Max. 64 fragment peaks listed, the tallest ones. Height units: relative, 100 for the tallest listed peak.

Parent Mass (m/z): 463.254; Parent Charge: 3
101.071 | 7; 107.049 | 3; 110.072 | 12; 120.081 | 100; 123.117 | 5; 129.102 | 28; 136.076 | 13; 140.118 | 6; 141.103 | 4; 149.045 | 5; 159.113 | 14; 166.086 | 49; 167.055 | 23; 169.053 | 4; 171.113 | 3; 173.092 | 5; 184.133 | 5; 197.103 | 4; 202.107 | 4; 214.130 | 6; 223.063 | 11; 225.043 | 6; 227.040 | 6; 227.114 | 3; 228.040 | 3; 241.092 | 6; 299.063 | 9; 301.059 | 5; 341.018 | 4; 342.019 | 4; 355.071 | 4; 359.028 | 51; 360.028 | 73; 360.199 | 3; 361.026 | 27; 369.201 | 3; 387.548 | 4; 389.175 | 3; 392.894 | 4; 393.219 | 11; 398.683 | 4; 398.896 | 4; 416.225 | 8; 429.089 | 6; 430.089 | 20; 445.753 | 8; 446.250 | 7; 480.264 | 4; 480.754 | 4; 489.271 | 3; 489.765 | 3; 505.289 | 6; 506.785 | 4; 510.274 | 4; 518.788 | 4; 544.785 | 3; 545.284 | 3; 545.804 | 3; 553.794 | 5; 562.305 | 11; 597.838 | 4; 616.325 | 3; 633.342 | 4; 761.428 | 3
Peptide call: GRYKQKFQSVF, probability 0.99
Calculated mass: 1386.7408 Da
Bond coverage: 6 of 10
Protein match: Complement C1q subcomponent subunit C (C1QC, P02747)
Position in protein: 112-122
Protein's organism: Homo sapiens
Measured neutral mass: 1386.740 Da
Interpreted peaks: y1 at 166.086 | b2 at 214.130 | b4 at 505.289 | b5 at 633.342 | b8++ at 518.788 | b9++ at 562.305 | y6-H2O++ at 369.201 | b2-NH3 at 197.103 | b5-NH3 at 616.325 | b7-H2O++ at 445.753 | b7-NH3++ at 446.250 | b8-NH3++ at 510.274 | b9-NH3++ at 553.794 | Imm-Q at 101.071 | Imm-F at 120.081 | Imm-Y at 136.076

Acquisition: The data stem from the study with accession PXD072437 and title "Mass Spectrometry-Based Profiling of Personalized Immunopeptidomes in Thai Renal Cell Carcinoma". Source species: Homo sapiens. Sample conditions: material: kidney tumour tissue; clinical group: renal cell carcinoma; extract: HLA class I immunopeptides (W6/32 immunoprecipitation); fraction: 3. The peptides were not produced by a protease digestion step. The instrument was Q Exactive HF.